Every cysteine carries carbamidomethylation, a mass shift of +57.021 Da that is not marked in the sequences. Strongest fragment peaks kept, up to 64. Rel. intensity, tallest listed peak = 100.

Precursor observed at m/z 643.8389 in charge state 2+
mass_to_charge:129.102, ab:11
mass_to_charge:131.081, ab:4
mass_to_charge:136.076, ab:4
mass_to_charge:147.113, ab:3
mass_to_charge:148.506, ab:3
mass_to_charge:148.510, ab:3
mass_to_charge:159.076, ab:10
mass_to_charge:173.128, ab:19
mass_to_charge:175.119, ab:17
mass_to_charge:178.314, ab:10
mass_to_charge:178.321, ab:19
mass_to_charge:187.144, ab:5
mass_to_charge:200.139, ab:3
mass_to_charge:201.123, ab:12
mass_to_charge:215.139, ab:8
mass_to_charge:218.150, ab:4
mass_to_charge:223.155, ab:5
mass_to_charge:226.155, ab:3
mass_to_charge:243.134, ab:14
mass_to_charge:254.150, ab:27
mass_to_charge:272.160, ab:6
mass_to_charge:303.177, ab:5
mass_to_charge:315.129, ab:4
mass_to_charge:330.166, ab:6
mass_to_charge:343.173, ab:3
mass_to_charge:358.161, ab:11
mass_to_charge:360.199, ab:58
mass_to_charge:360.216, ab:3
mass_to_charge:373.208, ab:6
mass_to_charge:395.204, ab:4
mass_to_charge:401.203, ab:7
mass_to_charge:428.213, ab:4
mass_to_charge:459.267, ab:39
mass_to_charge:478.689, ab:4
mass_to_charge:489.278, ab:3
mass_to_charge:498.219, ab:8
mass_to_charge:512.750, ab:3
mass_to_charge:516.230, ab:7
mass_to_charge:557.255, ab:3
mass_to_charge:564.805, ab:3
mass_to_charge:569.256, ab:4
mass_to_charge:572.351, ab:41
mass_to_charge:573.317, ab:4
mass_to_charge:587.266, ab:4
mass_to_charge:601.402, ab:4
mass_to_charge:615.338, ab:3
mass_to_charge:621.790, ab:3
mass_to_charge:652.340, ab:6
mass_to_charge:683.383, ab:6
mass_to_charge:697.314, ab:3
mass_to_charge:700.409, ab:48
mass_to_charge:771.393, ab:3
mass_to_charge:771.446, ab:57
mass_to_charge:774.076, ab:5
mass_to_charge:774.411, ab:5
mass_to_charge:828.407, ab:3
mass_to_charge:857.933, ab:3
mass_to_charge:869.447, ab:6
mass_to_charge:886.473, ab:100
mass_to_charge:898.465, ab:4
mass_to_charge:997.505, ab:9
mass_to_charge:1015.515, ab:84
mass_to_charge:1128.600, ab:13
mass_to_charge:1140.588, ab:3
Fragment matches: 131.081 [a2], 159.076 [b2], 173.128 [internal SL-CO], 175.119 [y1], 201.123 [internal SL], 215.139 [internal LE-CO], 243.134 [internal LE], 254.150 [b3-H2O], 272.160 [b3], 303.177 [y2], 315.129 [internal DAQ], 330.166 [internal SLE], 343.173 [y3-NH3], 358.161 [internal LED], 360.199 [y3], 373.208 [a4], 401.203 [b4], 428.213 [internal DAQL], 459.267 [y4], 498.219 [b5-H2O], 516.230 [b5], 564.805 [y10^2], 569.256 [b6-H2O], 572.351 [y5], 587.266 [b6], 683.383 [y6-NH3], 697.314 [b7-H2O], 700.409 [y6], 771.446 [y7], 828.407 [b8], 869.447 [y8-NH3], 886.473 [y8], 997.505 [y9-H2O], 1015.515 [y9], 1128.600 [y10]
Candidate: ASLEDAQLVGQR - confident
Chemical formula: C53H91N17O20
Theoretical neutral mass: 1285.6626 Da
Mass error: +0.5 ppm
Neutral mass: 1285.663 Da
Residues the ladder does not order: A1-S2

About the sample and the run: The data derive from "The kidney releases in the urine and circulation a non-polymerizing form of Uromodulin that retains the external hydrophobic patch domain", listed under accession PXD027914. Sample details: organism: Homo sapiens; method: Orbitrap Fusion Lumos, trypsin digest, EThcD. Digest: trypsin. Fragmentation method: HCD.